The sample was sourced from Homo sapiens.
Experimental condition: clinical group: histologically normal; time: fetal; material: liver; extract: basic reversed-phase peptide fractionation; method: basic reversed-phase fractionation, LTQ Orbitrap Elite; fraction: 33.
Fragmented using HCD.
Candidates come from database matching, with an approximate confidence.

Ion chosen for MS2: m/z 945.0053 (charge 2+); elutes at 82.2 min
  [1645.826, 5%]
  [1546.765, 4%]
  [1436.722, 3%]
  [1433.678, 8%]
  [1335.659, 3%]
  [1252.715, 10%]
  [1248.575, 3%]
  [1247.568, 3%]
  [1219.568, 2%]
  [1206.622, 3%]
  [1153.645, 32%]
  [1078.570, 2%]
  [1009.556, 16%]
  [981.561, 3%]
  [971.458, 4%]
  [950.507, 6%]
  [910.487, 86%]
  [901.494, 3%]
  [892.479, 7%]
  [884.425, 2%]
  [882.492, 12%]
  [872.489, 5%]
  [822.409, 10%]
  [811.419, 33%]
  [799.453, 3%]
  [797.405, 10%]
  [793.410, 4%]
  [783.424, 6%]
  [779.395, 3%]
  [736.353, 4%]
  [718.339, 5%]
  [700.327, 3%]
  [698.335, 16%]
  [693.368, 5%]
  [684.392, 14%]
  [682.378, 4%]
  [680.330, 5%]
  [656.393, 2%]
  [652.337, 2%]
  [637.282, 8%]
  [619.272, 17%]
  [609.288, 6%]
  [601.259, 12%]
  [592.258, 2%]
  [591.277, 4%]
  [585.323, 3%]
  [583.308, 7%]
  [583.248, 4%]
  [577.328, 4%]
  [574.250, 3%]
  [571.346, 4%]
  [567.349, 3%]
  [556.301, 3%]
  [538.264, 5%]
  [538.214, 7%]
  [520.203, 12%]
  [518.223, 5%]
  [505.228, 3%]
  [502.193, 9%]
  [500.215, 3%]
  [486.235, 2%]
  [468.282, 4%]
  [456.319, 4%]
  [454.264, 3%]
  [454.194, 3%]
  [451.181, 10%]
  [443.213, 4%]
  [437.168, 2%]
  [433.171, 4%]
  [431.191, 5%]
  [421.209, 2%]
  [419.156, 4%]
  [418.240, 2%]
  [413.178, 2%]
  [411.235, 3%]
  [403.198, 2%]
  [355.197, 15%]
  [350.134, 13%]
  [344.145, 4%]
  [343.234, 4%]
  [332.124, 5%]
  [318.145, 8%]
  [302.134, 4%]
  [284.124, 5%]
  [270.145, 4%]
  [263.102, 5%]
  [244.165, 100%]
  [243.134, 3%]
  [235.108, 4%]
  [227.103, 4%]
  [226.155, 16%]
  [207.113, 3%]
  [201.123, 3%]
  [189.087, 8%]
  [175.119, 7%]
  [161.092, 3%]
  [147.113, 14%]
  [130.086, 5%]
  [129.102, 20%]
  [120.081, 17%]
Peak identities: 147.113 -> y1 | 244.165 -> y2 | 343.234 -> y3 | 456.319 -> y4 | 571.346 -> y5 | 799.453 -> y7 | 1153.645 -> y10 | 577.328 -> y10(2+) | 1252.715 -> y11 | 189.087 -> b2 | 451.181 -> b4 | 538.214 -> b5 | 637.282 -> b6 | 736.353 -> b7 | 1433.678 -> b13 | 1546.765 -> b14 | 1645.826 -> b15 | 129.102 -> y1-H2O | 130.086 -> y1-NH3 | 226.155 -> y2-H2O | 318.145 -> b3-H2O | 433.171 -> b4-H2O | 520.203 -> b5-H2O | 619.272 -> b6-H2O | 718.339 -> b7-H2O | 161.092 -> a2 | 609.288 -> a6 | 284.124 -> internal DSV-H2O | 302.134 -> internal DSV | 332.124 -> internal SFD-H2O | 344.145 -> internal LDD | 350.134 -> internal SFD | 355.197 -> internal PEK | 437.168 -> internal SFDS | 443.213 -> internal DDLV | 454.264 -> internal VPEK | 468.282 -> internal PEKL | 583.308 -> internal PEKLD | 698.335 -> internal PEKLDD | 120.081 -> F immonium
Best candidate: TSFDSVVPEKLDDLVPK
Conf.: almost certain
Chemical formula: C85H137N19O29; Calculated mass: 1887.9830 Da; Matched intensity: 52%; Bonds covered: 11 of 16; Stretches of unproven order: T1-S2, F3-D4, P8-K10, L11-D12